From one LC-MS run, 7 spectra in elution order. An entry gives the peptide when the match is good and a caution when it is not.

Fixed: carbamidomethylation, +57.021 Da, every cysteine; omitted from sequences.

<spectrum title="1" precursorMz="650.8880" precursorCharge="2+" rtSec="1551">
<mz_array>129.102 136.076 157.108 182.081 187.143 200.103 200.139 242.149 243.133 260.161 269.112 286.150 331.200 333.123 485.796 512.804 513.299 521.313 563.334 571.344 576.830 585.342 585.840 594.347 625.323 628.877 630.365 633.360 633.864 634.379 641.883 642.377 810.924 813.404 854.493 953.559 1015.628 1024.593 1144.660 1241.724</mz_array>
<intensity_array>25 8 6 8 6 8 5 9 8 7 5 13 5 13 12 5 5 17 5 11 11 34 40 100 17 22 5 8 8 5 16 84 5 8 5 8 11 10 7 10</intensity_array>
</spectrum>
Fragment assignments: 200.103: AQ internal, 242.149: y2-H2O, 243.133: y2-NH3, 260.161: y2, 286.150: b2, 331.200: y3, 485.796: b8^2, 512.804: b9-NH3^2, 521.313: b9^2, 576.830: b10-NH3^2, 585.342: b10^2, 585.840: b10^2+i, 641.883: p-H2O^2, 642.377: p-NH3^2, 854.493: b7-NH3, 953.559: b8-NH3, 1015.628: y9, 1024.593: b9-NH3, 1144.660: y10
Best match: REKRTTVVAQL, probability 0.95
Share of listed intensity explained: 52%
Precursor neutral mass: 1299.761 Da

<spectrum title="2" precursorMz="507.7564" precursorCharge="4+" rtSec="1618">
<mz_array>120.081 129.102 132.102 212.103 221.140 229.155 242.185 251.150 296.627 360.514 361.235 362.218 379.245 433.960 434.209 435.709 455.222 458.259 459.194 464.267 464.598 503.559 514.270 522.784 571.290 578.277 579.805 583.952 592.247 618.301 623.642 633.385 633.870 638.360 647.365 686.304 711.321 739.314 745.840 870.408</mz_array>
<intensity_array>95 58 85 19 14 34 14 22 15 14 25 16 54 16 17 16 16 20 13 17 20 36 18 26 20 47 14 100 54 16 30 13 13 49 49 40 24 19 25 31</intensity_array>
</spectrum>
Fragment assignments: 120.081: immonium F, 132.102: y1, 212.103: NP internal, 242.185: b2, 251.150: LH internal, 361.235: b3-H2O, 362.218: b3-NH3, 379.245: b3, 435.709: y8^2, 455.222: PDKN internal, 514.270: b9-NH3^2, 522.784: b9^2, 571.290: b10-NH3^2, 579.805: b10^2, 583.952: b16^3, 592.247: PNAHGD internal, 870.408: y8
Best match: KLHPDKNPNNPNAHGDFL, probability 0.90
Share of listed intensity explained: 51%
Precursor neutral mass: 2026.996 Da

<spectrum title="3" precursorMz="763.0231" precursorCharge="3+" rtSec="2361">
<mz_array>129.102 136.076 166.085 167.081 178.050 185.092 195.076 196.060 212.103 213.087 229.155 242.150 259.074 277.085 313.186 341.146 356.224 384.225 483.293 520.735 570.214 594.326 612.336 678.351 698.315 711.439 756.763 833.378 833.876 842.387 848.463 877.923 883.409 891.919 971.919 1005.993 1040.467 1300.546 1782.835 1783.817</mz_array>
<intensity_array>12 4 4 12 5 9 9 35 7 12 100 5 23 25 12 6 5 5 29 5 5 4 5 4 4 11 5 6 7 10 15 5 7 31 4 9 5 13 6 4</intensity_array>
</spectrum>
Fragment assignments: 167.081: PS-H2O internal, 185.092: PS internal, 212.103: PN internal, 213.087: b2-CH4SO, 229.155: y2, 259.074: b2-H2O, 277.085: b2, 313.186: PSK internal, 341.146: PNE internal, 356.224: y7^2, 384.225: PSKA internal, 483.293: PSKAV internal, 570.214: PNEND internal, 698.315: PNENDK internal, 711.439: y7, 971.919: b17-NH3^2, 1005.993: y18^2
Best match: EM[+15.9949]PNENDKLNDMEPSKAVPL, probability 0.60
Precursor neutral mass: 2286.047 Da

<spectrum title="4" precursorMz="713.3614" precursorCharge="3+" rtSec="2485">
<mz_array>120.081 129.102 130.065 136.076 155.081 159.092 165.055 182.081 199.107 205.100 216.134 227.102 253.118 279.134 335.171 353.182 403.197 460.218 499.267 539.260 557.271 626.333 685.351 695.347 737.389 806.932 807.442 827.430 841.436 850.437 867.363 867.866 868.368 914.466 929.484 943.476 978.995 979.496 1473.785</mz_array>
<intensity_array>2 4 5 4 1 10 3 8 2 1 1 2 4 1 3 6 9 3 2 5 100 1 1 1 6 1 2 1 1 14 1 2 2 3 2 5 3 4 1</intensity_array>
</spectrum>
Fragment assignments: 136.076: immonium Y, 159.092: immonium W, 182.081: y1, 205.100: a2, 253.118: y2, 737.389: b13^2, 841.436: b15-H2O^2, 850.437: b15^2, 943.476: b16^2, 978.995: b17^2, 979.496: b17^2+i
Best match: TMSKGEKARLEIEPEWAY, probability 0.60
Precursor neutral mass: 2137.062 Da

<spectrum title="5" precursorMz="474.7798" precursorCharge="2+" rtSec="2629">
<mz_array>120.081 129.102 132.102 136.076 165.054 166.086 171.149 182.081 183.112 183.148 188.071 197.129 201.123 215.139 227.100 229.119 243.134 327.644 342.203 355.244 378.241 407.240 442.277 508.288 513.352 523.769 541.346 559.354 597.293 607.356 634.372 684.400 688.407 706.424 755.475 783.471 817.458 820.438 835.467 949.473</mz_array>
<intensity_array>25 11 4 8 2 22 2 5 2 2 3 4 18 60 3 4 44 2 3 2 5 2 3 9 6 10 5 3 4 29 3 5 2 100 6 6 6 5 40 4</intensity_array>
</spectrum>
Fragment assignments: 120.081: immonium F, 166.086: y1, 201.123: EV-CO internal, 215.139: a2, 229.119: EV internal, 243.134: b2, 342.203: b3, 355.244: VVR internal, 442.277: VVRS internal, 508.288: y4, 607.356: y5, 684.400: b6, 688.407: y6-H2O, 706.424: y6, 755.475: a7, 783.471: b7, 817.458: y7-H2O, 835.467: y7
Best match: LEVVRSVF, probability 0.99
Share of listed intensity explained: 80%
Precursor neutral mass: 947.545 Da

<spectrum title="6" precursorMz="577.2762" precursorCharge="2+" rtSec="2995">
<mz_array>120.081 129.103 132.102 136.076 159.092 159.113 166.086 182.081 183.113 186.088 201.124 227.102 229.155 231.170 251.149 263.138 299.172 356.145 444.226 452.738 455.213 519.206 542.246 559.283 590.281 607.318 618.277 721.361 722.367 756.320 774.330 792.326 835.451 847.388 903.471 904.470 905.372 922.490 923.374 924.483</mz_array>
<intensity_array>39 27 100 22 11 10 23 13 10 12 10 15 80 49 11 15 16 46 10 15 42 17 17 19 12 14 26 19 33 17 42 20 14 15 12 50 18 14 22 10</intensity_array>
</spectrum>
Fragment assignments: 132.102: y1, 136.076: immonium Y, 231.170: y2, 356.145: PEE internal, 455.213: PEEV internal, 519.206: b4, 542.246: PEEVS internal, 590.281: a5, 618.277: b5, 774.330: b7-H2O, 792.326: b7, 905.372: b8-H2O, 923.374: b8
Best match: YPEEVSSMVL, probability 0.95
Share of listed intensity explained: 45%
Precursor neutral mass: 1152.538 Da

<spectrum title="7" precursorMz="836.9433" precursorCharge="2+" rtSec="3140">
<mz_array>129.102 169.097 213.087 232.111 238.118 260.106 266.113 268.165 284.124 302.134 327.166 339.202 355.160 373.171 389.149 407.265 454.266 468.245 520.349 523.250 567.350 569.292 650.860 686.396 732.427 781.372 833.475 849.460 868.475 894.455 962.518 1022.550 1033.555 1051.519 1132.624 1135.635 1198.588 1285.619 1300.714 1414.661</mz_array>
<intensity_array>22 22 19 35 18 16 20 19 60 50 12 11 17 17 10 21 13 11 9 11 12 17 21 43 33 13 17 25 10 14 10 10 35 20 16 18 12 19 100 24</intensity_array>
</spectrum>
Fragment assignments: 169.097: AP internal, 213.087: b2-H2O, 268.165: PAV internal, 284.124: b3-H2O, 302.134: b3, 339.202: APAV internal, 355.160: b4-H2O, 373.171: b4, 407.265: y3, 454.266: PDIK internal, 468.245: PAVAE internal, 520.349: y4, 523.250: b6-H2O, 567.350: PDIKL internal, 569.292: PAVAET internal, 650.860: y12^2, 732.427: y6, 833.475: y7, 962.518: y8, 1033.555: y9, 1132.624: y10, 1300.714: y12
Best match: ETAAPAVAETPDIKLF, probability 0.99
Share of listed intensity explained: 61%
Precursor neutral mass: 1671.872 Da

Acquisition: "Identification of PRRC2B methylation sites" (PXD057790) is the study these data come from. Derived from Homo sapiens. The study asks whether arginines in the RG-rich regions of the human RNA-binding protein PRRC2B are methylated. HA-tagged PRRC2B was immunoprecipitated from transfected HEK 293T cells, digested with chymotrypsin and analysed by LC-MS/MS to map methylated arginines. Sample conditions: strain: HEK 293T; extract: chymotrypsin digest. Digestion protease: chymotrypsin. Acquired on Q Exactive with HCD.